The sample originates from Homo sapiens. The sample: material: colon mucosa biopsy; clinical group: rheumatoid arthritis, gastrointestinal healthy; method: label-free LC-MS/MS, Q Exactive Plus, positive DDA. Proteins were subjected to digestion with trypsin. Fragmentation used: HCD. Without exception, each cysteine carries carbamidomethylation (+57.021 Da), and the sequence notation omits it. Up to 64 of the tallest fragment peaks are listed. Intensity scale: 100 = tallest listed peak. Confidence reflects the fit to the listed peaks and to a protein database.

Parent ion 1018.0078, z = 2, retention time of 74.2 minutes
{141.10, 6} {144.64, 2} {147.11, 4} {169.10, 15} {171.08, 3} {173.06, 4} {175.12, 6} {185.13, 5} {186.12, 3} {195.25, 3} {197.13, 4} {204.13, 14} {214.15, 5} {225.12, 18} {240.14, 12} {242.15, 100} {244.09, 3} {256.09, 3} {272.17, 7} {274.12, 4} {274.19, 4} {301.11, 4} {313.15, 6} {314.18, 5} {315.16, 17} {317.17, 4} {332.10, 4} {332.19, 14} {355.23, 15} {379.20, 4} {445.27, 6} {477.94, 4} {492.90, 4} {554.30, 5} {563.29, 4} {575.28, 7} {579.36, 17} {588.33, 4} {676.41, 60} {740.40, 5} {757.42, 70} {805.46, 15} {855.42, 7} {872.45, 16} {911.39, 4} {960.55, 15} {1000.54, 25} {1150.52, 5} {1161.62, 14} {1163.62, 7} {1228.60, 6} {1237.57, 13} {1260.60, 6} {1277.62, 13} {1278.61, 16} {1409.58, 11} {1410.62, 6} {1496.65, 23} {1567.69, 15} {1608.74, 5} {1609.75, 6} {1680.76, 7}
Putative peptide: LQIASDENYKDPTNLQGK at M+1 (moderate, 80%); else LQIASDEN[Deamidated]YKDPTNLQGK (very low, 10%)
Observed mass: 2034.001 Da (M+1 peak)
Peak labels (first sequence): [(147.11, "y(1)+"), (204.13, "y(2)+"), (332.19, "y(3)+"), (445.27, "y(4)+"), (757.42, "y(7)+"), (872.45, "y(8)+"), (1000.54, "y(9)+"), (1163.62, "y(10)+"), (1608.74, "y(14)+"), (242.15, "b(2)+"), (355.23, "b(3)+"), (186.12, "y(2)-H2O+"), (314.18, "y(3)-H2O+"), (315.16, "y(3)-NH3+"), (740.40, "y(7)-NH3+"), (855.42, "y(8)-NH3+"), (225.12, "b(2)-NH3+"), (214.15, "a(2)+"), (185.13, "IA internal"), (244.09, "EN internal"), (313.15, "PTN internal"), (1609.75, "y(14)+ iso1")]